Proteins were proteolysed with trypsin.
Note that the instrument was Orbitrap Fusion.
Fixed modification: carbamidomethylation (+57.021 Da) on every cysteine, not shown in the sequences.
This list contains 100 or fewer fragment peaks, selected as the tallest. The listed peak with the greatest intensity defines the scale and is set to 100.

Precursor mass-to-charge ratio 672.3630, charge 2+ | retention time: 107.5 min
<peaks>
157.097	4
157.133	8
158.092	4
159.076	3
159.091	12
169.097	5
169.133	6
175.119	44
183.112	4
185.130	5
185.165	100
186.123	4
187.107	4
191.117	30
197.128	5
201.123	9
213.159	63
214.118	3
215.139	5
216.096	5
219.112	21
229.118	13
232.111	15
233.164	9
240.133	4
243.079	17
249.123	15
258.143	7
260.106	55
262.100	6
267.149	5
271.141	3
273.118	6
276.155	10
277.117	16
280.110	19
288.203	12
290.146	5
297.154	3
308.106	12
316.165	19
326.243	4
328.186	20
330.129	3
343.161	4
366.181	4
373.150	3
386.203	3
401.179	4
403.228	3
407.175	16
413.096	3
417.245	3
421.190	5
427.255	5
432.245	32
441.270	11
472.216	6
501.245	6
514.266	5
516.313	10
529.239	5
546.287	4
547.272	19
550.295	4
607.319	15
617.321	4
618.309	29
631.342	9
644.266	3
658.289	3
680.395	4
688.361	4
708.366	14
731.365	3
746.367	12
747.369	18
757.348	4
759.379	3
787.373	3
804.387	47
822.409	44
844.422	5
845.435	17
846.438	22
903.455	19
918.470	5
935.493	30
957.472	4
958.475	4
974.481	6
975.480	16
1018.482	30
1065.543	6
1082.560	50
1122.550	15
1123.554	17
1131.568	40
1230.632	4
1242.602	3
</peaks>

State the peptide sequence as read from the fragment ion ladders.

Precursor: m/z 672.3630; charge: 2+; neutral mass: 1342.711 Da.

y ladder (C-terminus first), start = water + proton (19.018):
y2 276.155: +257.137 = a gap that could be E + K, or R + T
y ion 432.245: +156.090 = a gap that could be R, or G + V
y ion 547.272: +115.027 = D
y ion 618.309: +71.037 = A
y ion 804.387: +186.078 = W
y ion 903.455: +99.068 = V
y ion 1018.482: +115.027 = D
y ion 1131.568: +113.086 = L/I
y ion 1230.632: +99.064 = V
Gap between the last y ion and the whole peptide (MH+): 113.09 = L/I

b series read N-terminus first; origin at a proton (1.007):
b2 213.159: +212.152 = a gap that could be L/I + V
b3 326.243: +113.084 = L/I
b4 441.270: +115.027 = D

So far the sequence reads LVLDVWAD<156.090><257.137>, with masses in place of the unread parts. Read L as L or I.

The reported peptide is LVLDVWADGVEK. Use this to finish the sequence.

GV accounts for the 156.090 gap (calc. 156.090).
EK accounts for the 257.137 gap (calc. 257.138).
Whole peptide: calculated 1342.713 Da, measured 1342.711.

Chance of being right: 99%
Fragment matches: 276.155 is y2, 432.245 is y4, 547.272 is y5, 618.309 is y6, 804.387 is y7, 903.455 is y8, 1018.482 is y9, 1131.568 is y10, 1230.632 is y11, 213.159 is b2, 326.243 is b3, 441.270 is b4, 258.143 is y2-H2O, 185.165 is a2, 328.186 is VLD internal, 343.161 is ADGV internal, 373.150 is WAD internal, 401.179 is DVW internal, 427.255 is VLDV internal, 472.216 is DVWA internal, 514.266 is LDVW internal, 159.091 is Imm-W